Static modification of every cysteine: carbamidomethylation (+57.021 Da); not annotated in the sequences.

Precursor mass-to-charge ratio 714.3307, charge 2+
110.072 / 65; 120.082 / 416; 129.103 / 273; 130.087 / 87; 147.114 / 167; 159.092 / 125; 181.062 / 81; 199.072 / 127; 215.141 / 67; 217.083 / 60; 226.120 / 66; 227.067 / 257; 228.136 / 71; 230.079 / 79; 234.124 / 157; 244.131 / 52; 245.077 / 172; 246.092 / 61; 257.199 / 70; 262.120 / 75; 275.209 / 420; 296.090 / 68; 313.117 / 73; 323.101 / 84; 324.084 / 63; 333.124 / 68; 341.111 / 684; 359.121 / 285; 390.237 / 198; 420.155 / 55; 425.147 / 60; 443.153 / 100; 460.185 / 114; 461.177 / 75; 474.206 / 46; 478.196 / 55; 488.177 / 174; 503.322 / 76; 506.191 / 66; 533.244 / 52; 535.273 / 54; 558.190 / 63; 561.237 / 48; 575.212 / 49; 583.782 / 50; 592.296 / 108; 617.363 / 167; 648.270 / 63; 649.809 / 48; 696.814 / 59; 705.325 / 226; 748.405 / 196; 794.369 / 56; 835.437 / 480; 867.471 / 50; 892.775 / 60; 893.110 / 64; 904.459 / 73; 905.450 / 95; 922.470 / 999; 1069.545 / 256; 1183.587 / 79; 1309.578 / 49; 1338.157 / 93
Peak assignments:
immonium F 120.08
y1-H2O 129.10
y1-NH3 130.09
y1 147.11
a2 217.08
b2-H2O 227.07
int NL 228.14
int DN 230.08
int NF-CO 234.12
int DK 244.13
b2 245.08
int MN 246.09
y2-H2O 257.20
int NF 262.12
y2 275.21
int SMN 333.12
b3-H2O 341.11
b3 359.12
y3 390.24
int SSMN 420.16
int MNLD 474.21
a4 478.20
b4-H2O 488.18
y4 503.32
b4 506.19
y9++ 535.27
b5-H2O 575.21
y10-NH3++ 583.78
y10++ 592.30
y5 617.36
y11++ 649.81
prec-H2O++ 705.33
y6 748.41
y7 835.44
y8-H2O 904.46
y8-NH3 905.45
y8 922.47
y9 1069.55
y10 1183.59
Candidate sequences:
* EDNFSSMNLDKK (very high, 99%)
Chemical formula: C59H94N16O23S | Precursor mass error: +4.9 ppm | Explained intensity: 79% | Protein: Inositol polyphosphate 5-phosphatase OCRL (OCRL, Q01968) | Observed mass: 1426.647 Da | Order not shown by the fragments: none

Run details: Sampled organism(s): Homo sapiens. Note that fragmentation was by HCD.